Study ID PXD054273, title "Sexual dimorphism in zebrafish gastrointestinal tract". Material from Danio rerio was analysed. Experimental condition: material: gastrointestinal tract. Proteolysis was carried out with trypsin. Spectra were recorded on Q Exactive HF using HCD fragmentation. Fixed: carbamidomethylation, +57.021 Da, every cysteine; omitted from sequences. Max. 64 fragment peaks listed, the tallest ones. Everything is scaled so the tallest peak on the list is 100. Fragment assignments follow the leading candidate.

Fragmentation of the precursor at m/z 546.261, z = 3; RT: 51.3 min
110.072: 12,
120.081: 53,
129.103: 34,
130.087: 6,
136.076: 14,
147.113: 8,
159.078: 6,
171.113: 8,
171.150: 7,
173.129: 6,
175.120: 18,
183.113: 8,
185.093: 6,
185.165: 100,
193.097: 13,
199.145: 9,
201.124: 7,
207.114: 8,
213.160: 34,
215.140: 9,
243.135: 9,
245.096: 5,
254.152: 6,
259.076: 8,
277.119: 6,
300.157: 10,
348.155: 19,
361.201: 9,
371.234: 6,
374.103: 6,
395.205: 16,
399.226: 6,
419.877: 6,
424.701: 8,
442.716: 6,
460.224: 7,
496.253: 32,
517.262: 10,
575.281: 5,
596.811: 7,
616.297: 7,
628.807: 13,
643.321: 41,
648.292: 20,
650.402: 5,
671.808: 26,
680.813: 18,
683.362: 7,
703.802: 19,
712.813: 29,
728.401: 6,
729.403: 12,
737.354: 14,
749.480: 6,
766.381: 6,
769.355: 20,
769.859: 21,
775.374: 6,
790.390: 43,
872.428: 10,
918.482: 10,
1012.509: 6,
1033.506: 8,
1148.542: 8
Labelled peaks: y1 +R = 175.120, y3 +GY = 395.205, y4 +T = 496.253, y5 +F = 643.321, y6 +F = 790.390, y7 +K = 918.482, y8 +D = 1033.506, y8++ = 517.262, y9 +D = 1148.542, y10++ +M[Oxidation] = 648.292, y11++ +E = 712.813, y12++ +L = 769.355, b2 +VL = 213.160, y10-CH4SO++ = 616.297, y11-CH4SO++ = 680.813, y11-H2O++ = 703.802, y12-CH4SO++ = 737.354, a2 = 185.165, int(TG) = 159.078, int(LE-CO) = 215.140, int(LE) = 243.135, imm F = 120.081, imm Y = 136.076, y12++ isotope = 769.859
Proposed sequence: VLEM[Oxidation]DDKFFTGYR [0.99]
Mods: oxidation on M4
Molecular formula: C74H109N17O23S
Calculated mass: 1635.7603 Da
Cleavages seen: 11 of 12
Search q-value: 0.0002
Taxon: Danio rerio
Stretches of unproven order: G11-Y12